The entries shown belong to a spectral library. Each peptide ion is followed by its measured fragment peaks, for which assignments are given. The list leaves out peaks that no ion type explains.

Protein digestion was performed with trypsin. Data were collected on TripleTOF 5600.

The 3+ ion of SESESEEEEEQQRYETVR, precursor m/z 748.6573
2027.880 : 100 = y16
2243.969 : 71 = p
1811.805 : 69 = y14
217.084 : 44 = b2
189.086 : 21 = a2
1940.854 : 15 = y15
1466.695 : 14 = y11
798.372 : 13 = y12++
1724.782 : 12 = y13
304.115 : 12 = b3
2009.867 : 10 = y16-H2O
415.147 : 10 = b4-H2O
1337.667 : 10 = y10
375.237 : 9 = y3
667.347 : 9 = y5
286.106 : 8 = b3-H2O
1062.531 : 7 = y8-NH3
175.116 : 6 = y1
433.159 : 6 = b4
199.076 : 6 = b2-H2O
502.178 : 5 = b5-H2O
897.416 : 4 = y14-H2O++
897.896 : 4 = y14-NH3++
540.295 : 4 = y8++
789.367 : 4 = y12-H2O++
649.241 : 3 = b6
1922.800 : 3 = y15-H2O
1320.628 : 3 = y10-NH3
604.795 : 3 = y9++
806.421 : 2 = y6-NH3
1191.599 : 2 = y9-NH3
P(correct): 99%

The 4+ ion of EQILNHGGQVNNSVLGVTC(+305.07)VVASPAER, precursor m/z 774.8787
630.323 : 100 = y6
729.383 : 82 = y7
559.285 : 78 = y5
3096.501 : 65 = p
803.886 : 40 = y13++
472.247 : 36 = y4
828.454 : 34 = y8
1058.535 : 33 = b10-H2O
959.483 : 32 = b9-H2O
1236.546 : 30 = y9
1337.597 : 28 = y10
960.459 : 27 = b9-NH3
831.403 : 25 = b8-H2O
240.100 : 25 = b2-H2O
1373.655 : 25 = b13-H2O
747.347 : 24 = y12++
175.120 : 23 = y1
353.182 : 23 = b3-H2O
1493.678 : 17 = y12
258.106 : 16 = b2
580.313 : 14 = b5-H2O
770.614 : 13 = p-NH3++++
853.402 : 12 = y14++
455.221 : 12 = y4-NH3
1472.723 : 11 = b14-H2O
1190.590 : 11 = b11
241.081 : 11 = b2-NH3
270.180 : 11 = internal VLG
953.969 : 11 = y16++
328.163 : 10 = internal VNN
2020.928 : 9 = y17
466.270 : 9 = b4-H2O
110.071 : 9 = imm(H)
1588.752 : 9 = y13-H2O
229.092 : 9 = internal NN
P(correct): 90%

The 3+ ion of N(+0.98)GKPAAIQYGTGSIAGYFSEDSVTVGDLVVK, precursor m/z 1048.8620
3144.585 : 100 = p
830.497 : 30 = y8
630.380 : 27 = y6
1347.707 : 24 = y13
1131.619 : 18 = y11
1714.838 : 15 = y16
1494.787 : 15 = y14
1016.596 : 12 = y10
1260.682 : 12 = y12
729.453 : 9 = y7
653.357 : 8 = b7
899.449 : 7 = b18++
1785.900 : 7 = y17
825.914 : 6 = b17++
573.362 : 6 = y5
944.484 : 5 = b9
2515.213 : 5 = b25
1359.681 : 5 = b14
1102.542 : 5 = b11
929.555 : 5 = y9
1246.599 : 4 = b13
540.278 : 4 = b6
458.326 : 4 = y4
1430.752 : 4 = b15
781.420 : 4 = b8
1043.203 : 4 = p-NH3+++
345.247 : 4 = y3
1249.108 : 4 = b25-H2O++
2315.090 : 3 = b23
1249.589 : 3 = b25-NH3++
1400.676 : 3 = b28++
283.141 : 3 = b3-H2O
1208.577 : 3 = b24++
2998.473 : 3 = b30
246.184 : 3 = y2
1007.467 : 3 = b20++
2297.062 : 3 = b23-H2O
1650.842 : 3 = b17
890.452 : 3 = b18-H2O++
1469.720 : 3 = b16-H2O
1487.737 : 3 = b16
893.439 : 3 = y17++
1042.855 : 3 = p-H2O+++
715.871 : 2 = b15++
1108.511 : 2 = b22++
1476.750 : 2 = y14-H2O
1657.806 : 2 = y15
1182.561 : 2 = y23++
469.234 : 2 = b5
890.929 : 2 = b18-NH3++
998.484 : 2 = b20-H2O++
P(correct): 95%

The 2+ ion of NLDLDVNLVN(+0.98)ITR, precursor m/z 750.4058
1272.686 : 100 = y11
1044.565 : 75 = y9
830.478 : 47 = y7
1157.655 : 43 = y10
929.544 : 40 = y8
228.135 : 33 = b2
200.139 : 29 = a2
603.340 : 26 = y5
343.161 : 23 = b3
389.253 : 21 = y3
504.278 : 20 = y4
456.237 : 15 = b4
670.337 : 15 = b6
897.468 : 14 = b8
211.108 : 13 = b2-NH3
716.425 : 11 = y6
571.272 : 9 = b5
326.138 : 9 = b3-NH3
344.146 : 9 = internal DLD
813.445 : 9 = y7-NH3
741.886 : 8 = p-NH3++
325.153 : 6 = b3-H2O
1224.623 : 6 = b11
P(correct): 99%